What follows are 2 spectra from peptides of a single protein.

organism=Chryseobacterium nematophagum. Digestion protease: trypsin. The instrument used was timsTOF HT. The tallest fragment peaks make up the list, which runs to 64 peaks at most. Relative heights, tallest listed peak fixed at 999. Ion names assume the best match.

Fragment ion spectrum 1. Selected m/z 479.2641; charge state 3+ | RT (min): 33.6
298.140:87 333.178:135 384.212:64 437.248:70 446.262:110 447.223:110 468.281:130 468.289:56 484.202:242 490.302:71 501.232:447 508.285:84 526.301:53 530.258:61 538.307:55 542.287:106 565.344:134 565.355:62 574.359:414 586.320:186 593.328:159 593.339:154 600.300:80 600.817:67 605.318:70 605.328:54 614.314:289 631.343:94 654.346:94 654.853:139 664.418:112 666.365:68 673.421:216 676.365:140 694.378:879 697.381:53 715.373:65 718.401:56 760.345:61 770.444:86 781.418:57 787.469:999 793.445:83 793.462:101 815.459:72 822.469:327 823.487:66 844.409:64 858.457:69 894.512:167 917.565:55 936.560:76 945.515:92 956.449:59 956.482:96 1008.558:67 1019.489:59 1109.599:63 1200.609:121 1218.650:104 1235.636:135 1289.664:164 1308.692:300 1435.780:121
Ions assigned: y3 = 333.178; y4 = 446.262; y5 = 593.328; y6 = 694.378; y7 = 822.469; y8^2 = 468.281; y12^2 = 654.346; b5 = 501.232; b6 = 614.314; b11 = 1218.650; b12 = 1289.664; y6-H2O = 676.365; b3-NH3 = 298.140; b5-NH3 = 484.202; b11-H2O = 1200.609; b11-H2O^2 = 600.817; a6 = 586.320; precursor = 1435.780; internal FLDA = 447.223; internal LKTF = 490.302; y12^2 13C = 654.853
Best match: KADADLKTFLDAK
Match probability: 99%
Probably co-isolated: KEHLVEATNTEVKVYR, charge 4, m/z 479.76; its peaks: y3 = 437.248; b4 = 508.285; y4 = 565.344; y5 = 664.418; y6 = 793.462; y9 = 1109.599

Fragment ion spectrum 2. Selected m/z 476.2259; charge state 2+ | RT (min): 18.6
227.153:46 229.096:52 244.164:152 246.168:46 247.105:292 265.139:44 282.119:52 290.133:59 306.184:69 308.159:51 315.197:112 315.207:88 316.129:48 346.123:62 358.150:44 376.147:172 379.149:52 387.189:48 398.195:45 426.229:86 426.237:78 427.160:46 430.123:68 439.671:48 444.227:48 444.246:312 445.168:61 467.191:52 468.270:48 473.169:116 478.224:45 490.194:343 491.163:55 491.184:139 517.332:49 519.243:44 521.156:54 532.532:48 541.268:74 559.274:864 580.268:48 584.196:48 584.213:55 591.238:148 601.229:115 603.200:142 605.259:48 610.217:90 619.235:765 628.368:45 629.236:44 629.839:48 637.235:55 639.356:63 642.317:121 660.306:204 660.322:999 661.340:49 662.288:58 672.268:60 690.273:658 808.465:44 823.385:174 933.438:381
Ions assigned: y2 = 244.164; y3 = 315.207; y4 = 444.246; y5 = 559.274; y6 = 660.322; y7 = 823.385; y4-H2O = 426.237; y5-H2O = 541.268; y6-H2O = 642.317; b3-NH3 = 376.147; b4-H2O = 490.194; b5-H2O = 619.235; b6-H2O = 690.273; internal TDE = 346.123
Best match: QYTDEAPK
Match probability: 99%

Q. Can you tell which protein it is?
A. OmpH family outer membrane protein (D1631_04805, A0A3M7LE65).

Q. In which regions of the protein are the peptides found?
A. KADADLKTFLDAK (42-54), QYTDEAPK (71-78).

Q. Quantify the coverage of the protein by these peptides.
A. They account for 21 of the protein's 166 residues (13%).